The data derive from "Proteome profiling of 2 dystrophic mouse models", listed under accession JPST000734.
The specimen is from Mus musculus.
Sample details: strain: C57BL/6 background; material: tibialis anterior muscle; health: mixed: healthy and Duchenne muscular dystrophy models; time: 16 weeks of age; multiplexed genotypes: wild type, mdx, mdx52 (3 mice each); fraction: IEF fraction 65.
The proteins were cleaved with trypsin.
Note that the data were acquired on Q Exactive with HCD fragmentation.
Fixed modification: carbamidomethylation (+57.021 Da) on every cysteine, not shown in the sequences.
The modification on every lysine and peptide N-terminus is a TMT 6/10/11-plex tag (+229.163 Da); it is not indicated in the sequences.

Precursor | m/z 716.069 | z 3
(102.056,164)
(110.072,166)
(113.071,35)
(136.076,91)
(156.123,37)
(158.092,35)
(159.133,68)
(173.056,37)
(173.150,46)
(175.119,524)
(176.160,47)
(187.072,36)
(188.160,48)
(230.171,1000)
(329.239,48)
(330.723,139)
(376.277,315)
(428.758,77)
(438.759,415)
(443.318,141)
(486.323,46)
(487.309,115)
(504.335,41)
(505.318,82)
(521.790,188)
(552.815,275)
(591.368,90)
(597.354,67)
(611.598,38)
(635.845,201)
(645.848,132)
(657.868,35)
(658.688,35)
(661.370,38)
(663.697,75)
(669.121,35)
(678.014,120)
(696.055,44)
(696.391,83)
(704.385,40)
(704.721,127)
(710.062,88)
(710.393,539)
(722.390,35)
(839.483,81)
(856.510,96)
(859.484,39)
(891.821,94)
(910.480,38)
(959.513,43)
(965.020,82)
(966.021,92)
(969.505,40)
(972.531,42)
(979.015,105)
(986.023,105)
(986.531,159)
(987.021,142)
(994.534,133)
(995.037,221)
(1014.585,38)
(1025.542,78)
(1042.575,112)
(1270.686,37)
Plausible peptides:
  VRELEGEVESEQKR (confidence 0.90)
Mods: only the fixed ones | Molecular formula: C85[13C]8H158N24[15N]2O31 | Calculated monoisotopic mass: 2145.1795 Da | Backbone bonds with an ion: 6 of 13 | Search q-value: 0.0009 | Species: Mus musculus | Precursor neutral mass: 2145.185 Da
Fragment ions:
mz,ion
102.06,imm(E)
158.09,y1-NH3
175.12,y1
187.07,EG internal
230.17,cleaved tag
329.24,b1
330.72,y3²⁺
428.76,b5²⁺
438.76,y5²⁺
486.32,QK internal
521.79,b7²⁺
552.82,y7²⁺
597.35,b3-NH3
635.85,b9²⁺
645.85,y9²⁺
710.06,prec-H2O³⁺
710.39,prec-NH3³⁺
839.48,b5-NH3
856.51,b5
859.48,y5-NH3
1014.59,a7
1025.54,b7-NH3
1042.58,b7
1270.69,b9